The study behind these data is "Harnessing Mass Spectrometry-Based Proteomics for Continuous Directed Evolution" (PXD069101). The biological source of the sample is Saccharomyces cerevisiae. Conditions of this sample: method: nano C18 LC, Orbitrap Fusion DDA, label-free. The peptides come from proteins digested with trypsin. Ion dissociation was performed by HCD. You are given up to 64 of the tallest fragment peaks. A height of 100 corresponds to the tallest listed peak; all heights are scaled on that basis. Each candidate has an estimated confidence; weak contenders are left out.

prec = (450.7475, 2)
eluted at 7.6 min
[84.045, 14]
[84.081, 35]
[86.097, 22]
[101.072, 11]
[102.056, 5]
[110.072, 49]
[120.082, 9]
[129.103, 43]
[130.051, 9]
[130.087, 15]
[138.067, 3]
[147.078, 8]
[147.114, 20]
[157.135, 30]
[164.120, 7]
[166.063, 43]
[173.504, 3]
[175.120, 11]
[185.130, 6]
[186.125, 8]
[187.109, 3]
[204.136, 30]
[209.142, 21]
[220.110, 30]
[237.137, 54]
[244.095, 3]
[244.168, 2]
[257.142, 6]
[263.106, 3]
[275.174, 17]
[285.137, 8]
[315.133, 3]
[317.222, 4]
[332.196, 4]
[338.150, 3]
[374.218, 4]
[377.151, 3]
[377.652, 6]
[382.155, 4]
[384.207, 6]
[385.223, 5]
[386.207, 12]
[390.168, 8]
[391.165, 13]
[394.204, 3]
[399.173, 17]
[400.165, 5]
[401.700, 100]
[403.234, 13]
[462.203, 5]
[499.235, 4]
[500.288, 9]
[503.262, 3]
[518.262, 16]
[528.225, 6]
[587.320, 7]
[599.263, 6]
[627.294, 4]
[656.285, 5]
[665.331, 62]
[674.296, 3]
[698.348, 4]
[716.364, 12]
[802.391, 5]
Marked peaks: [(129.103, "y1-H2O"), (84.081, "K-NH3 immonium"), (157.135, "a2"), (86.097, "L/I immonium"), (147.114, "y1"), (275.174, "y2"), (130.087, "y1-NH3"), (84.045, "E-H2O immonium"), (403.234, "y4"), (716.364, "y7"), (386.207, "y4-NH3"), (101.072, "Q immonium"), (500.288, "y5"), (587.320, "y6"), (185.130, "b2"), (102.056, "E immonium"), (385.223, "y4-H2O"), (698.348, "y7-H2O"), (332.196, "y3")]
Best match: AIESPAGQK
Est. probability: 99%
Calculated monoisotopic mass: 899.4712 Da
Precursor mass error: +10.2 ppm
Matched intensity: 32%
Bonds covered: 7 of 8
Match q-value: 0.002
From protein: Putative nitroreductase HBN1 (HBN1, Q96VH4)
Position in protein: 73-81
Taxon: Saccharomyces cerevisiae
Neutral mass: 899.480 Da
Probably mixed in: VHFDQAGK [z=2] - y2 204.136, b2 237.137, b3 384.207, b4 499.235, y5 518.262, b5 627.294, y6 665.331, y7 802.391